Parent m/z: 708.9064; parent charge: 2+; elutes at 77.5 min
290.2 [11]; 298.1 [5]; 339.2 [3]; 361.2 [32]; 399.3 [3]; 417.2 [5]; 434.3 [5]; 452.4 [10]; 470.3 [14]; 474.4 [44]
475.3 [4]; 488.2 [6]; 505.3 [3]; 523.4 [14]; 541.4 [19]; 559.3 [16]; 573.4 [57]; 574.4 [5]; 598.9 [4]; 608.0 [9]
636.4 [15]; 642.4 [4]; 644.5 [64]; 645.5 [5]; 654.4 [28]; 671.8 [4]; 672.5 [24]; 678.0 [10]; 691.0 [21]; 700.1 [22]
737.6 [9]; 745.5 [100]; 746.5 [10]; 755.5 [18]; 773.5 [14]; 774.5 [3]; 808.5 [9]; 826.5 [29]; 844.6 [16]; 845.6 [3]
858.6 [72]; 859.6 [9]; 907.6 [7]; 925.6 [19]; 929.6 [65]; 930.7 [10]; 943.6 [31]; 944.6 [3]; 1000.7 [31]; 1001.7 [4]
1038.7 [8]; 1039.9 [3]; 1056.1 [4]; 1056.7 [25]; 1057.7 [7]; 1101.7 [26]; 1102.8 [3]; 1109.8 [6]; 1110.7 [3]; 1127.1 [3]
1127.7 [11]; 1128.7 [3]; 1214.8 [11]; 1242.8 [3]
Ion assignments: y2 +DR = 290.2, y3 +A = 361.2, y4 +L = 474.4, y5 +V = 573.4, y6 +A = 644.5, y7 +T = 745.5, y8 +I = 858.6, y9 +A = 929.6, y10 +A = 1000.7, y11 +T = 1101.7, y12 +L = 1214.8, y12^2 = 608.0, b4 = 417.2, b5 +A = 488.2, b6 +A = 559.3, b7 +I = 672.5, b8 +T = 773.5, b9 +A = 844.6, b10 +V = 943.6, b11 +L = 1056.7, b12 +A = 1127.7, b13 +D = 1242.8, y12-18^2 = 598.9, b4-18 = 399.3, b5-18 = 470.3, b6-18 = 541.4, b7-18 = 654.4, b8-18 = 755.5, b9-18 = 826.5, b10-18 = 925.6, b11-18 = 1038.7, b12-18 = 1109.8, precursor-18^2 = 700.1, y4 13C = 475.3, y5 13C = 574.4, y6 13C = 645.5, y7 13C = 746.5, b8 13C = 774.5, b9 13C = 845.6, y8 13C = 859.6, y9 13C = 930.7, b10 13C = 944.6, y10 13C = 1001.7, b11-18 13C = 1039.9, b11 13C = 1057.7, y11 13C = 1102.8, b12-18 13C = 1110.7, b12 13C = 1128.7
Candidates, best first: {"TTLTAAITAVLADR": "99%"}
Elemental formula: C61H109N17O21; Calculated monoisotopic mass: 1415.7984 Da; Precursor error: -0.1 ppm; Bond coverage: 12 of 13; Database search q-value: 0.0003; Protein: Elongation factor Tu (tuf, A0A1M5ZS90); Protein's organism: Butyrivibrio fibrisolvens; Neutral mass: 1415.798 Da

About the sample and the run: Protease for the digest: trypsin. Acquired with CID fragmentation. Fragments were measured at unit resolution, so match them within 0.5 m/z.